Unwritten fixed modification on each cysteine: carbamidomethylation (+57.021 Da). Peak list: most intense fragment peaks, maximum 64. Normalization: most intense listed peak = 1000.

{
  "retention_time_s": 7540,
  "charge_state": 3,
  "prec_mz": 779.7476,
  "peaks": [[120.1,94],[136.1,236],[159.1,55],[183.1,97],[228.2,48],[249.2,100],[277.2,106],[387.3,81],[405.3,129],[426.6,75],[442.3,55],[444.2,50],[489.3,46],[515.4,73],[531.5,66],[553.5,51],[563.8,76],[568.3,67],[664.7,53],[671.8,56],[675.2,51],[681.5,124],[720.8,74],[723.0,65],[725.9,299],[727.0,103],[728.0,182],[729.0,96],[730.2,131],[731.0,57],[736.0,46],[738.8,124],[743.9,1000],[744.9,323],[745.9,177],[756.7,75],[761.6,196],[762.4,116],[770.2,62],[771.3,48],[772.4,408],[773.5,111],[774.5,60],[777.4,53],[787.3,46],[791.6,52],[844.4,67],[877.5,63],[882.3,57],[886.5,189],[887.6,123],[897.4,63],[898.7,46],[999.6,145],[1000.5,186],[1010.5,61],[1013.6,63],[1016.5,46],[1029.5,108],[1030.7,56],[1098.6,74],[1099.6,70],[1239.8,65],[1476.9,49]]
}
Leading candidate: YLQYLYQGPIVLNPWDQVK - confident, 99%
Elemental formula: C113H165N25O29 | Calculated mass: 2336.2205 Da | Error: +0.2 ppm | Bond coverage: 12 of 18 | Protein match: Alpha-S2-casein (CSN1S2, P02663) | Position in protein: 110-128 | Taxon: Bos taurus | Residues whose order the peaks leave open: Y1-L2, Q7-G8, P14-W15, D16-K19
Ions assigned: 136.1 [imm(Y)] | 159.1 [imm(W)] | 228.2 [y2-H2O] | 249.2 [a2] | 277.2 [b2] | 405.3 [b3] | 489.3 [y4] | 563.8 [b9++] | 568.3 [b4] | 681.5 [b5] | 772.4 [y6] | 773.5 [y6 isotope] | 844.4 [b6] | 886.5 [y7] | 887.6 [y7 isotope] | 999.6 [y8] | 1029.5 [b8] | 1098.6 [y9] | 1239.8 [b10] | 1476.9 [y13-NH3]

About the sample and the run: Sample organism: Homo sapiens. Sample details: material: neuron-derived exosomes from blood plasma; extract: L1CAM immunocapture, S-trap tryptic digest. The protease used was trypsin. Recorded with HCD fragmentation (instrument: Orbitrap Fusion). The fragment scans are low resolution (about ±0.5 m/z).